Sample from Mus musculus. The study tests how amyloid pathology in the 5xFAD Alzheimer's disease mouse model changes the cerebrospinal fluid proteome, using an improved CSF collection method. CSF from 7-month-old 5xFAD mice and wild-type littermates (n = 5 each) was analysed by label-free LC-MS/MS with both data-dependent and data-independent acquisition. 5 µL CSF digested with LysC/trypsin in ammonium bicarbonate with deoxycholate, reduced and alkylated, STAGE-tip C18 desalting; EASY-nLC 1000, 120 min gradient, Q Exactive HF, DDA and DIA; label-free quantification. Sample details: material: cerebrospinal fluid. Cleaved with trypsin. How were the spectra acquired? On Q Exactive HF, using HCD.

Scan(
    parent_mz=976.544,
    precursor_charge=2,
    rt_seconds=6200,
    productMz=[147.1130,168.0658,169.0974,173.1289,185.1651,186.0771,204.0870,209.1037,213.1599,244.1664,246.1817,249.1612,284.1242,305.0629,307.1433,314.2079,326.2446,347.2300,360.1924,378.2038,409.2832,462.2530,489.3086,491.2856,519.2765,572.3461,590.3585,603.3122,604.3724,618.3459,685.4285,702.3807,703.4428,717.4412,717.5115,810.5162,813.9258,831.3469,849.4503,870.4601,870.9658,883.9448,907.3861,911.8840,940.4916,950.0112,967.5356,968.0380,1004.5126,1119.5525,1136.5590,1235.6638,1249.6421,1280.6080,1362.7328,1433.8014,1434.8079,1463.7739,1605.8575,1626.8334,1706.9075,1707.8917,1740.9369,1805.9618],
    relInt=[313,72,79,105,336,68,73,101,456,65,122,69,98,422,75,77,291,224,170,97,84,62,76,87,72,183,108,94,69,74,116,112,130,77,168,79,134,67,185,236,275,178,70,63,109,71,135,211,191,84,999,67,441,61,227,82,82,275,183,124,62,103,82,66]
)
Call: LVLYTILPNGEVVGDTVK with a sodium ion in place of a proton (+21.982 Da); the site is not settled
Match probability: 90%
Protein: Alpha-2-macroglobulin-P (A2m, Q6GQT1)
Position in protein: 546-563
Protein's organism: Mus musculus
Marked peaks:
147.11 y1
185.17 a2
213.16 b2
246.18 y2
326.24 b3
347.23 y3
360.19 internal LYT-H2O
378.20 internal LYT
462.25 y4
489.31 b4
491.29 internal LYTI
519.28 y5
572.35 b5-H2O
590.36 b5
618.35 y6
685.43 b6-H2O
703.44 b6
813.93 y15++
870.46 y16++
870.97 y16++ isotope
967.54 precursor-H2O++
968.04 precursor-NH3++
1136.56 y11
1235.66 b11
1249.64 y12
1362.73 y13
1433.80 b13
1434.81 b13 isotope
1463.77 y14
1605.86 b15
1626.83 y15
1706.91 b16
1805.96 b17